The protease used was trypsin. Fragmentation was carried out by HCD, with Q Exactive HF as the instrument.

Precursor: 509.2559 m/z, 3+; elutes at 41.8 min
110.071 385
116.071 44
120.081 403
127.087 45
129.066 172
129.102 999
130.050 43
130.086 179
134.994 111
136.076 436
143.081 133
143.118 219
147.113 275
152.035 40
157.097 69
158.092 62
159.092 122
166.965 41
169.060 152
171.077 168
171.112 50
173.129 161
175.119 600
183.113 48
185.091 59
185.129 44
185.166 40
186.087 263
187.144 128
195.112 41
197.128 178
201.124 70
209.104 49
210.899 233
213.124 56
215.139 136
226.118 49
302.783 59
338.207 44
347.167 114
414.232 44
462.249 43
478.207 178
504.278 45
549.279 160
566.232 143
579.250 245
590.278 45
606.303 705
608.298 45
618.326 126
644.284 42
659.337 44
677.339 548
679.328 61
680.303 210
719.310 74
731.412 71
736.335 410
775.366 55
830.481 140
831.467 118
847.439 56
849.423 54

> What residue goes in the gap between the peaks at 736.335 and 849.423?
Gap of 113.088 observed, consistent with residue mass 113.084 for leucine or isoleucine (L/I).

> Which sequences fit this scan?
AHNQDLGLAGSCLAR - 0.99

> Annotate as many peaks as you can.
110.071 = imm. H, 158.092 = y1-17, 175.119 = y1, 209.104 = b2, 462.249 = y4, 549.279 = y5, 566.232 = b5, 606.303 = y6, 659.337 = y13^2, 677.339 = y7, 719.310 = b7-17, 736.335 = b7, 847.439 = y9, 849.423 = b8

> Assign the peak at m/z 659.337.
That's y13^2 at m/z 659.337, in other words the last 13 residues (NQDLGLAGSCLAR), charge 2+.

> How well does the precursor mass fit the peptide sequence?
The mass error is -0.5 ppm, as the calculated m/z is 509.2562.